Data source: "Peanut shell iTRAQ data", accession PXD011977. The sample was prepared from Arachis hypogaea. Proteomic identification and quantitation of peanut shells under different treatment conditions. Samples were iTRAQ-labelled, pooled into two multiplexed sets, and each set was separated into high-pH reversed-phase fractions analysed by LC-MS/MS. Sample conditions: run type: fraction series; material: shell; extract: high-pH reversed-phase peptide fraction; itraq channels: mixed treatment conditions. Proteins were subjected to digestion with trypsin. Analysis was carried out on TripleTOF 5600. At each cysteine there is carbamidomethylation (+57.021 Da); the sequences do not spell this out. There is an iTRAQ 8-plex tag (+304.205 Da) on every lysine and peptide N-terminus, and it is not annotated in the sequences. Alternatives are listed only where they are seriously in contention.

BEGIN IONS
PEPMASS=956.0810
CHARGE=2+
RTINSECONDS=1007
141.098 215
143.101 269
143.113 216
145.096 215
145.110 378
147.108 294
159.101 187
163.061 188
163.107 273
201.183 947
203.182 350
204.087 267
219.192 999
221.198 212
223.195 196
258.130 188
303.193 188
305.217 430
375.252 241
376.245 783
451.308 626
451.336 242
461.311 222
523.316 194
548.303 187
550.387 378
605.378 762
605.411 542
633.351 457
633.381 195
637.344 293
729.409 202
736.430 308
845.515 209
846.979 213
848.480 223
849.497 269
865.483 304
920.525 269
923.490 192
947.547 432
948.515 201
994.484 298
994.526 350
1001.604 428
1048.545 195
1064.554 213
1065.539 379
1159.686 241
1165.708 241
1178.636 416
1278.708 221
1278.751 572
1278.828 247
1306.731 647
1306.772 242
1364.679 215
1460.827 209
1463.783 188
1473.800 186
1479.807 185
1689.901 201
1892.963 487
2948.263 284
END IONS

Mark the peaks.
* 461.31 = b_1+
* 605.38 = a_3+
* 633.35 = b_3+
* 729.41 = b_4-NH3+
* 845.52 = b_5+
* 947.55 = precursor-NH3++
* 1001.60 = b_7+
* 1159.69 = b_9+
* 1165.71 = y_9+
* 1278.75 = y_10+
* 1306.73 = b_10+
* 1460.83 = b_12+

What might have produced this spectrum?
RGDIVGVTGFPGK - almost certain, 99%

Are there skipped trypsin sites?
1: after R1.

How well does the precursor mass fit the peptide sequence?
Using the theoretical m/z of 956.0672, one obtains an error of +14.4 ppm.

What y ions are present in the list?
y9 and y10.

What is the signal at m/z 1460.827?
That's b_12+ at m/z 1460.827, in other words the first 12 residues (RGDIVGVTGFPG), charge 1+.